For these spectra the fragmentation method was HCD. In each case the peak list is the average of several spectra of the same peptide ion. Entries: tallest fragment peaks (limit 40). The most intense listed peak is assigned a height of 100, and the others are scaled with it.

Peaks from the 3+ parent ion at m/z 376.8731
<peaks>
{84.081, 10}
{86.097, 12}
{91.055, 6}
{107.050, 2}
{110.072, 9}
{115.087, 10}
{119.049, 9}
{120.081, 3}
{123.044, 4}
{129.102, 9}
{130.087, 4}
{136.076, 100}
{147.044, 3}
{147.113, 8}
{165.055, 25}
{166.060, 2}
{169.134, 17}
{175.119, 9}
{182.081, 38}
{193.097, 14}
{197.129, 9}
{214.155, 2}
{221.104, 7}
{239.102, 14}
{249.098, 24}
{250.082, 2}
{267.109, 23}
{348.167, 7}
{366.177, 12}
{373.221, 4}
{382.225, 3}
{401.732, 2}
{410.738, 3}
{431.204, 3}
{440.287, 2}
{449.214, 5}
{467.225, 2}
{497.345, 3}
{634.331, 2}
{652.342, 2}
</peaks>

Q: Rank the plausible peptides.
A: EHVTKPVVGY (99%)

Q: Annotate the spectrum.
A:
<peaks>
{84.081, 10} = imm K-NH3
{86.097, 12} = unassigned
{91.055, 6} = unassigned
{107.050, 2} = unassigned
{110.072, 9} = imm H
{115.087, 10} = unassigned
{119.049, 9} = unassigned
{120.081, 3} = unassigned
{123.044, 4} = unassigned
{129.102, 9} = unassigned
{130.087, 4} = unassigned
{136.076, 100} = imm Y
{147.044, 3} = unassigned
{147.113, 8} = unassigned
{165.055, 25} = unassigned
{166.060, 2} = unassigned
{169.134, 17} = internal PV-CO
{175.119, 9} = unassigned
{182.081, 38} = y1+
{193.097, 14} = unassigned
{197.129, 9} = internal PV
{214.155, 2} = unassigned
{221.104, 7} = unassigned
{239.102, 14} = y2+
{249.098, 24} = b2-H2O+
{250.082, 2} = unassigned
{267.109, 23} = b2+
{348.167, 7} = b3-H2O+
{366.177, 12} = b3+
{373.221, 4} = unassigned
{382.225, 3} = y7++
{401.732, 2} = unassigned
{410.738, 3} = unassigned
{431.204, 3} = unassigned
{440.287, 2} = unassigned
{449.214, 5} = b4-H2O+
{467.225, 2} = b4+
{497.345, 3} = unassigned
{634.331, 2} = unassigned
{652.342, 2} = unassigned
</peaks>

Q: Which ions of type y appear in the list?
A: y1, y2 and y7.

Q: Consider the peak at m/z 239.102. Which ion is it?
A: The ion y2+ accounts for m/z 239.102: the last 2 residues (GY), charge 1+.

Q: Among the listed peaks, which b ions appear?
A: b2, b3 and b4.

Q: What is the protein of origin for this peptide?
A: Succinate--CoA ligase [ADP-forming] subunit alpha (sucD, P0AGE9), residues 224 to 233.